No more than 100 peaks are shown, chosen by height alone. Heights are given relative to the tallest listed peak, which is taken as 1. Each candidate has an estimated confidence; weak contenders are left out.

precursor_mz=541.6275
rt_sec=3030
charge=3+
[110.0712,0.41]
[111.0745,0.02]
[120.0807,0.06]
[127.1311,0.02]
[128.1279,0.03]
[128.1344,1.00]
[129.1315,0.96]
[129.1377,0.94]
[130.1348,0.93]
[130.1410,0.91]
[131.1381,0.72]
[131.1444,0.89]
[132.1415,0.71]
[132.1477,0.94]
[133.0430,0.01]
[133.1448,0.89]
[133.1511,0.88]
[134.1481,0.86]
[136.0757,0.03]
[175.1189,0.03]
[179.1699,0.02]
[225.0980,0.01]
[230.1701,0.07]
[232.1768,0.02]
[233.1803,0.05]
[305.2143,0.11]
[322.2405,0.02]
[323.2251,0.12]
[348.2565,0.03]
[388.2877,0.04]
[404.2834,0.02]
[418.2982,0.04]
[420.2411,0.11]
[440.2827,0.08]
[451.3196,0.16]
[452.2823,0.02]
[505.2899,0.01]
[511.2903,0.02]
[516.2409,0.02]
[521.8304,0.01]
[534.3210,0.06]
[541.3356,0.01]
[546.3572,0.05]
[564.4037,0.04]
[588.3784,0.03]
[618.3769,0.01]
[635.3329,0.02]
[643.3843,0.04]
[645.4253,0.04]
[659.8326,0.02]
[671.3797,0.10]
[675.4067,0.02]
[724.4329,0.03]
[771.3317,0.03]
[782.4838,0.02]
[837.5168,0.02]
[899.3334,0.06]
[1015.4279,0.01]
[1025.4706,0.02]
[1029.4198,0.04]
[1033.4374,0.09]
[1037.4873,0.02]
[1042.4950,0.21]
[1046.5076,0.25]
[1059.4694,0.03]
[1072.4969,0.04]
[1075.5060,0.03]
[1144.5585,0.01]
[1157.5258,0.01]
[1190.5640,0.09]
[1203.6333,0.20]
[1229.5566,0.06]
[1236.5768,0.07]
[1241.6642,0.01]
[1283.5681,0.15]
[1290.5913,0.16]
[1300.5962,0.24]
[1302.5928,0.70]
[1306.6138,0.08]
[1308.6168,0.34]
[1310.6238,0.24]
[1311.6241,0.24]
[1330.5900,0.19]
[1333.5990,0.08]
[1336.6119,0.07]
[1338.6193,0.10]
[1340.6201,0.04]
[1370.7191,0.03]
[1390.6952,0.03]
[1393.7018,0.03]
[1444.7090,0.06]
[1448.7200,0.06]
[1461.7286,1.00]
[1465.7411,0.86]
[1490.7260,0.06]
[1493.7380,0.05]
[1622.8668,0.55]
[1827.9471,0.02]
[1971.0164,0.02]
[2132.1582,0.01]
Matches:
  (tmtpro)-DSQIC(cam)ELK(tmtpro) + a sodium ion in place of a proton (+21.982 Da) (site open), 40%
Ions assigned: 451.3196 (y1); 564.4037 (y2); 1203.6333 (y7); 420.2411 (b1); 635.3329 (b3); 1059.4694 (b6); 1622.8668 (precursor); 133.0430 (Imm-C(cam)); 305.2143 (cleaved tag); 127.1311 (reporter); 128.1279 (reporter); 128.1344 (reporter); 129.1315 (reporter); 129.1377 (reporter); 130.1348 (reporter); 130.1410 (reporter); 131.1381 (reporter); 131.1444 (reporter); 132.1415 (reporter); 132.1477 (reporter); 133.1448 (reporter); 133.1511 (reporter); 134.1481 (reporter)

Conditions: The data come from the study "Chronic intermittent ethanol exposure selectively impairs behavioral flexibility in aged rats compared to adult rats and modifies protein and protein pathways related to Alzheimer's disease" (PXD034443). Origin (species): Rattus norvegicus. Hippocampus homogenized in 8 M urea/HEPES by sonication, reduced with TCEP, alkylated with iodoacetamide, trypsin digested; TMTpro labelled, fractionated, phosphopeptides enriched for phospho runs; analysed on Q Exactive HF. Sample details: material: hippocampus; time: aged (70 weeks old at start); tmt mix: ethanol gavage and water gavage rats; fraction: 20. Digestion was done with trypsin. Spectrometer: Q Exactive HF.